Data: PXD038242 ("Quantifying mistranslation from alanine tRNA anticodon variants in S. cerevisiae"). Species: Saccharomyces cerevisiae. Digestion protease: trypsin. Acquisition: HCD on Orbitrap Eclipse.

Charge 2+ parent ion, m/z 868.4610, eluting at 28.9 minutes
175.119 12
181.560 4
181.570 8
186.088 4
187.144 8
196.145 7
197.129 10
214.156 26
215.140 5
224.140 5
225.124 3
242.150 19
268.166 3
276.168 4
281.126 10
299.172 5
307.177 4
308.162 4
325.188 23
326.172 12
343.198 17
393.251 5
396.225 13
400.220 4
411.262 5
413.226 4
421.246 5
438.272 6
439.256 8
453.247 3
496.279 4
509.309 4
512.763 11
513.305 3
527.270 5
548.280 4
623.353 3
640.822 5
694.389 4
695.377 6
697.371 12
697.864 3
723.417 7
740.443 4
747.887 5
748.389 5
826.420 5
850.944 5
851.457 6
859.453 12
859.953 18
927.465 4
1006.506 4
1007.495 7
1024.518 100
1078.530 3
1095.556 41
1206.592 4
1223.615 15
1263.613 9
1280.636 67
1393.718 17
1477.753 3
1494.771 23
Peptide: QITIGQAPTEK(+42.01)NHTR (99%)
Formula: C73H122N24O25; Theoretical neutral mass: 1734.9013 Da; Share of listed intensity explained: 85%; Cleavages seen: 13 of 14; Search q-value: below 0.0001; Order taken from the database: Q1-I2
Interpreted peaks:
175.119 12 y1
181.560 4 ?
181.570 8 ?
186.088 4 internal GQ
187.144 8 internal IT-CO
196.145 7 ?
197.129 10 internal IT-H2O
214.156 26 a2
215.140 5 internal IT
224.140 5 b2-H2O
225.124 3 b2-NH3
242.150 19 b2
268.166 3 ?
276.168 4 y2
281.126 10 ?
299.172 5 internal IGQ
307.177 4 ?
308.162 4 ?
325.188 23 b3-H2O
326.172 12 b3-NH3
343.198 17 b3
393.251 5 ?
396.225 13 ?
400.220 4 internal TIGQ
411.262 5 ?
413.226 4 y3
421.246 5 ?
438.272 6 b4-H2O
439.256 8 b4-NH3
453.247 3 ?
496.279 4 b5-NH3
509.309 4 ?
512.763 11 y8++
513.305 3 b5
527.270 5 y4
548.280 4 y9++
623.353 3 b6-H2O
640.822 5 y11++
694.389 4 b7-H2O
695.377 6 b7-NH3
697.371 12 y5
697.864 3 ?
723.417 7 ?
740.443 4 ?
747.887 5 y13++
748.389 5 y13++ iso1
826.420 5 y6
850.944 5 ?
851.457 6 ?
859.453 12 parent-H2O++
859.953 18 parent-NH3++
927.465 4 y7
1006.506 4 y8-H2O
1007.495 7 y8-NH3
1024.518 100 y8
1078.530 3 y9-NH3
1095.556 41 y9
1206.592 4 y10-NH3
1223.615 15 y10
1263.613 9 y11-NH3
1280.636 67 y11
1393.718 17 y12
1477.753 3 y13-NH3
1494.771 23 y13